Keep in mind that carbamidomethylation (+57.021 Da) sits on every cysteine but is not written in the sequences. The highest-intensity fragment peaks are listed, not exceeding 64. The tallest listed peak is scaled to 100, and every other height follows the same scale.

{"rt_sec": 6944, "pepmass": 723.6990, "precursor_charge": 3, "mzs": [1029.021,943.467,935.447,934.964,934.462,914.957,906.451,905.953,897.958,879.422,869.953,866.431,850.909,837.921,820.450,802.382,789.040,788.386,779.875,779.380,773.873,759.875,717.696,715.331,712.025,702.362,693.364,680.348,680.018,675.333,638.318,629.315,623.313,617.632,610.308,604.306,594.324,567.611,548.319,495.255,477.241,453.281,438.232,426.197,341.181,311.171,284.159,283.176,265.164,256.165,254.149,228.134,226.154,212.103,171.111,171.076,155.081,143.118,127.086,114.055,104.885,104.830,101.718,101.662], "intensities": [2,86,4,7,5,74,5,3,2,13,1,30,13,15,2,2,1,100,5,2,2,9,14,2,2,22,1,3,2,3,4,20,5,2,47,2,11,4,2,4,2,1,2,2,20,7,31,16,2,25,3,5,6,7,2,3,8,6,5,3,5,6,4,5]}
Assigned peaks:
m/z 788.386: y14^2
m/z 943.467: y18^2
m/z 914.957: y17^2
m/z 610.308: y4
m/z 284.159: b3
m/z 866.431: y16^2
m/z 256.165: a3
m/z 702.362: y12^2
m/z 629.315: y18^3
m/z 341.181: b4
m/z 837.921: y15^2
m/z 717.696: parent-18^3
m/z 594.324: b7
m/z 759.875: y13^2
m/z 155.081: GP internal
m/z 934.964: y18-18^2 13C
m/z 311.171: GPGV internal
m/z 212.103: GPG internal
m/z 143.118: GL-28 internal
m/z 127.086: GP-28 internal
m/z 779.875: y14-17^2
m/z 906.451: y17-17^2
m/z 228.134: GLG internal
m/z 934.462: y18-18^2
m/z 495.255: b6
m/z 171.076: b2
m/z 905.953: y17-18^2
m/z 254.149: PGV internal
m/z 114.055: b1
m/z 426.197: PGVGD internal
m/z 779.380: y14-18^2
m/z 171.111: GL internal
m/z 477.241: b6-18
m/z 715.331: b16-17^2
m/z 438.232: b5
m/z 820.450: y6
m/z 693.364: y12-18^2
Peptide candidates:
- [+42.0106]-AGLGPGVGDSEGGPRPLFCRK (confidence 99%)
Precursor error: -2.1 ppm; Bonds covered: 11 of 20; Source protein: Protein kinase C gamma type (PRKCG, P05129); Position in protein: 2-22

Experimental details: The sample originates from Homo sapiens. Experimental condition: material: brain; extract: sarkosyl-insoluble fraction; method: label-free LC-MS/MS, Q Exactive Plus. Proteins were digested with trypsin. The fragments were produced by HCD.